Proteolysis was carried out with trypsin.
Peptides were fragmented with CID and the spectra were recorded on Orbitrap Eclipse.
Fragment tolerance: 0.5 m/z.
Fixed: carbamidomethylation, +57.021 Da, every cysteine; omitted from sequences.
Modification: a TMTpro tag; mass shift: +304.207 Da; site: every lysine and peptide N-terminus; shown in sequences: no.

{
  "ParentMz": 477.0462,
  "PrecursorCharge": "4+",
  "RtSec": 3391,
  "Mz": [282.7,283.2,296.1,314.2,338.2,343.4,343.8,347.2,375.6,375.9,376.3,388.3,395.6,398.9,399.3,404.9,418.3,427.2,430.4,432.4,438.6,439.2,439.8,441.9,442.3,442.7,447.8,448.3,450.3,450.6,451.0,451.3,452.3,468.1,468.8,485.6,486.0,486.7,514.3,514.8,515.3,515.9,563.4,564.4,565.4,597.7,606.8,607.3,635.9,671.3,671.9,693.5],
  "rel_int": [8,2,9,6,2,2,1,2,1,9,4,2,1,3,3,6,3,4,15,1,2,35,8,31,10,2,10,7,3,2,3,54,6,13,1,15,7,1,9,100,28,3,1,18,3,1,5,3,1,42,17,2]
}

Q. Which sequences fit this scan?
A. YAGKPSELK, 0.99

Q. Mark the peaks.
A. 451.3 = y1+, 564.4 = y2+, 282.7 = y2++, 439.2 = y5++, 468.1 = b1+, 514.8 = b4++, 671.3 = b7++, 430.4 = y5-H2O++, 452.3 = y1+ 13C, 565.4 = y2+ 13C

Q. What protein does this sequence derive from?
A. Aminopeptidase N (J4032_14500, A0ABY3WPW3), residues 129 to 137; number of other genes with the same peptide: 1.